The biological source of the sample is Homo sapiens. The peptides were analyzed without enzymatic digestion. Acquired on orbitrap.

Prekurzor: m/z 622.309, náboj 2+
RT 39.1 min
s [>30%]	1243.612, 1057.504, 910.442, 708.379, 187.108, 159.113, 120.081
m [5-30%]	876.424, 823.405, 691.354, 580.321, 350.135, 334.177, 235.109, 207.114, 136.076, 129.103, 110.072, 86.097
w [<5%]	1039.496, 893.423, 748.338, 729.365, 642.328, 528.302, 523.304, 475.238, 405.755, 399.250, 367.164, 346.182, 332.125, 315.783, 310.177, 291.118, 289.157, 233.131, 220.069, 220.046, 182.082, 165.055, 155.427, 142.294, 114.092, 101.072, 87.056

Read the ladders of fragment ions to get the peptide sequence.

The precursor, m/z 622.309 with charge state 2+, has neutral mass 1242.603 Da.

y fragments, read from the C-terminus, starting with one water and one proton (19.018):
y1 182.082: +163.064 = Y
y2 310.177: +128.095 = K
y4 523.304: +213.127 = perhaps G + R, or N + V (order unknown)
y5 580.321: +57.017 = G
y6 708.379: +128.058 = Q
y7 823.405: +115.026 = D
y8 910.442: +87.037 = S
y9 1057.504: +147.062 = F
Whole peptide (MH+) minus the last y ion: 186.11 = perhaps S + V (order unknown)

Here is the b series, read from the N-terminus and starting from a proton (1.007):
b2 187.108: +186.101 = perhaps S + V (order unknown)
b3 334.177: +147.069 = F

The steps fix [gap 186.101]FSDQG[gap 213.127]KY, where a mass stands for residues that they leave open.

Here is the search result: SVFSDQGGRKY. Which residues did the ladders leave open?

186.101: SV, 186.100 by calculation
213.127: GR, 213.123 by calculation
Peptide mass: 1242.599 Da (calculated).

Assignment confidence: near certain, 99%
Matched peaks:
101.072  imm Q
120.081  imm F
136.076  imm Y
159.113  a2
182.082  y1
187.108  b2
207.114  int. FS-CO
235.109  int. FS
310.177  y2
332.125  int. FSD-H2O
334.177  b3
346.182  y6-NH3^2
350.135  int. FSD
523.304  y4
580.321  y5
691.354  y6-NH3
708.379  y6
823.405  y7
893.423  y8-NH3
910.442  y8
1039.496  y9-H2O
1057.504  y9
1243.612  p